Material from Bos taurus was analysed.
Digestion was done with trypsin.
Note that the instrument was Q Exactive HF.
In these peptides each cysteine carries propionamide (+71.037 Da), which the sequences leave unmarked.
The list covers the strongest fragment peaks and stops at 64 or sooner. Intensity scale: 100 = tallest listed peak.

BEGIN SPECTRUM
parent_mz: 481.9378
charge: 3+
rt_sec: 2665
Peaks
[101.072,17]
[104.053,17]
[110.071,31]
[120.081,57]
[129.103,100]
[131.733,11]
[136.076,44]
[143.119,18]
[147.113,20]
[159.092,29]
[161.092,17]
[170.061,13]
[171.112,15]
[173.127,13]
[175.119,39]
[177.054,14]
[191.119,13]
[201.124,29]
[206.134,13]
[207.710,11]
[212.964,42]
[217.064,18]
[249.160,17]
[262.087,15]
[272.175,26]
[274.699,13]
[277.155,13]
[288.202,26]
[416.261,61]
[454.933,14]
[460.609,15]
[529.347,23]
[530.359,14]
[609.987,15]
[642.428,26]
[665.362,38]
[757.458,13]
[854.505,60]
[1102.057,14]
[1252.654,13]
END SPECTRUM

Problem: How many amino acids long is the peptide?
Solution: Its length is 12 residues.

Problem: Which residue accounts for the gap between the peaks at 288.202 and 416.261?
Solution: The residue mass of glutamine (Q) is 128.059, which matches the gap of 128.059.

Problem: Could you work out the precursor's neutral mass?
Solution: Taking the proton mass 1.00728 off the m/z and then multiplying by 3 gives 1442.792 Da.

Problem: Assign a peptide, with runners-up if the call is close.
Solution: M(ox)NSIKPDLIQLR (confidence 0.99)

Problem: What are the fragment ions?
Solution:
imm Q 101.07
imm M 104.05
y1 175.12
b2 262.09
y2 288.20
y3 416.26
y4 529.35
y5 642.43
y6 757.46
y7 854.51
b11-NH3 1252.65

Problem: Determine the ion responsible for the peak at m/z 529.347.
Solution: Ion y4 is the peak at m/z 529.347: the last 4 residues (IQLR), charge 1+.

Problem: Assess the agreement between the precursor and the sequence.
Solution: The expected m/z is 481.9378, making the error 0.0 ppm.